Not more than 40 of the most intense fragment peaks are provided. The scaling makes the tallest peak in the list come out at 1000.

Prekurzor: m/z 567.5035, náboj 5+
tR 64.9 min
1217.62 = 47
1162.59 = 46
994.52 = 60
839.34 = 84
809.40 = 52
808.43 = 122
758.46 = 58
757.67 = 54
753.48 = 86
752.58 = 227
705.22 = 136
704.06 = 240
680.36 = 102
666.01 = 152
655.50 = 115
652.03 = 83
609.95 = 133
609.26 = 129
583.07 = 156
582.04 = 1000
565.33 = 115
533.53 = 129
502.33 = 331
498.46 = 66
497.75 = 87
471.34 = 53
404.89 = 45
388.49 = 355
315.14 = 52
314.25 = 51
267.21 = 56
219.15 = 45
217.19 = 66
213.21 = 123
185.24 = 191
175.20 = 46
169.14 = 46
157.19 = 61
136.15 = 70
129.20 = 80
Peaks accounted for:
  175.20 y1 +R
  565.33 y5
  680.36 y6 +D
  808.43 y7 +K
  404.89 y7++
  994.52 y9 +SV
  497.75 y9++
  533.53 y10++ +A
  1162.59 y11 +P
  582.04 y11++
  655.50 y12++ +F
  704.06 y13++ +P
  752.58 y14++ +P
  502.33 y14+++
  213.21 b2 +VL
  1217.62 b11
  666.01 b12++ +L
  157.19 y1-H2O
  185.24 a2
  609.26 b6-NH3 or b11++
  136.15 imm. Y
  809.40 y7 isotope
Best candidate: VLAQDVYAKDNLPPFPASVKDGYAVR
Confidence: 90%
Alternative assignments: -
Mass error: +0.0 ppm
Share of listed intensity explained: 68%
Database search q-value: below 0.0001
Measured neutral mass: 2832.481 Da

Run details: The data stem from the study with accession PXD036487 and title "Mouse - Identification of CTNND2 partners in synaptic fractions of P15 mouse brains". Material from Mus musculus was analysed. Brain subcellular fractionation gave CHAPS-solubilised synaptic membranes; co-IP used anti-CTNND2 or IgG cross-linked to protein G magnetic beads; on-bead trypsin/LysC digestion; C18 StageTip desalting; LC-MS/MS on an Orbitrap Fusion. Sample conditions: strain: Swiss; material: brain synaptic membrane fraction; time: postnatal day 15. The digestion used trypsin. Acquisition details: instrument Orbitrap Fusion, fragmentation HCD. Fragment m/z values are accurate only to about 0.5.